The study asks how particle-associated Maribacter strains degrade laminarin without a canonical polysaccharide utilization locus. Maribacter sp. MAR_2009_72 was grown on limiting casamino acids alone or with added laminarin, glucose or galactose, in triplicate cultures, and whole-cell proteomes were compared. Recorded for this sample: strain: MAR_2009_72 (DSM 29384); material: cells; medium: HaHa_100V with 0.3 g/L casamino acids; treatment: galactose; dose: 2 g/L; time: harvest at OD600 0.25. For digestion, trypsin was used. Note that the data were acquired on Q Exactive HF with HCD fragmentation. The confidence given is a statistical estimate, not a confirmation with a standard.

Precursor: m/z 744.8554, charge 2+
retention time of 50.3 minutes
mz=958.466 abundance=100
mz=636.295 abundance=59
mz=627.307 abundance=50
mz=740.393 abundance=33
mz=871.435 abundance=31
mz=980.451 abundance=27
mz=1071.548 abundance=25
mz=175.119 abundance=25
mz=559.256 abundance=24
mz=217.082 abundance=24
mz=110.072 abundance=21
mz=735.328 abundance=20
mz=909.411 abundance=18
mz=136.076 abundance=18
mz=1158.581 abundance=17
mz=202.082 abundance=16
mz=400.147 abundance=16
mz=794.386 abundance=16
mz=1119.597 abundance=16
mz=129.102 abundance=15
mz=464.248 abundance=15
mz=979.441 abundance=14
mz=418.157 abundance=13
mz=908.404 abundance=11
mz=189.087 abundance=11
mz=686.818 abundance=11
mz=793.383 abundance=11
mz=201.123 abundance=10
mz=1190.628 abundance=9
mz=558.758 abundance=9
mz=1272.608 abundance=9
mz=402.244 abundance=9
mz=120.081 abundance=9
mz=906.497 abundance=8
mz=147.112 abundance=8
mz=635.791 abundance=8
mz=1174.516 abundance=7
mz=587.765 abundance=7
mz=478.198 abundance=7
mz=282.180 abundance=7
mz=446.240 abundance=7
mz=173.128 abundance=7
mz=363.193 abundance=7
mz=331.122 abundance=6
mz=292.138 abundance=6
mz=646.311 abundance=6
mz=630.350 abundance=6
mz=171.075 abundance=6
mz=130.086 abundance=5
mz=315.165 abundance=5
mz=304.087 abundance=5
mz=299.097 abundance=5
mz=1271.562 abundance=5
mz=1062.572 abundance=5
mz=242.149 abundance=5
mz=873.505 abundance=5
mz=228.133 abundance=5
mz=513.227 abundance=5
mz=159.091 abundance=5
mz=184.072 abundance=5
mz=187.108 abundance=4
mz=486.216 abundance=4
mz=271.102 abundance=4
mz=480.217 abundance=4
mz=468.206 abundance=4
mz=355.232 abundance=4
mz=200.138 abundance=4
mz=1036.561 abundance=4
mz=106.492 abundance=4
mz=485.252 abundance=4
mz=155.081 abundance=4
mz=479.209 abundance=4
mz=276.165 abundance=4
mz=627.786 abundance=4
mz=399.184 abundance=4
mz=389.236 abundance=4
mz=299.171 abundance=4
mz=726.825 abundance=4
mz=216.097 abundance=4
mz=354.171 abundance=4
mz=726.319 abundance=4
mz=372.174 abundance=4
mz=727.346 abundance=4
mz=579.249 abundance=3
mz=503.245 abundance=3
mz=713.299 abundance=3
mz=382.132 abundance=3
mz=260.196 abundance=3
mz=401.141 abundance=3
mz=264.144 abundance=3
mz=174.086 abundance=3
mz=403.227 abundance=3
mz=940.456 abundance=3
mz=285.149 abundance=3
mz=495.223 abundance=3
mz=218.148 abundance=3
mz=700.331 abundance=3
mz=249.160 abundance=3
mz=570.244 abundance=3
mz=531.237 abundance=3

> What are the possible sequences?
#1 TDNSLSMIYTSTR [secure, 99%]

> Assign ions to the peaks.
  175.119 y1
  276.165 y2
  363.193 y3
  464.248 y4
  627.307 y5
  740.393 y6
  871.435 y7
  958.466 y8
  1071.548 y9
  1158.581 y10
  1272.608 y11
  217.082 b2
  331.122 b3
  418.157 b4
  531.237 b5
  446.240 y4-H2O
  940.456 y8-H2O
  400.147 b4-H2O
  513.227 b5-H2O
  189.087 a2
  503.245 a5
  173.128 internal SL-CO
  174.086 internal NS-CO
  184.072 internal NS-H2O
  201.123 internal SL
  202.082 internal NS
  315.165 internal NSL
  136.076 immonium Y

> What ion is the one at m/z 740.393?
At m/z 740.393 the ion is y6, which denotes the last 6 residues (IYTSTR), charge 1+.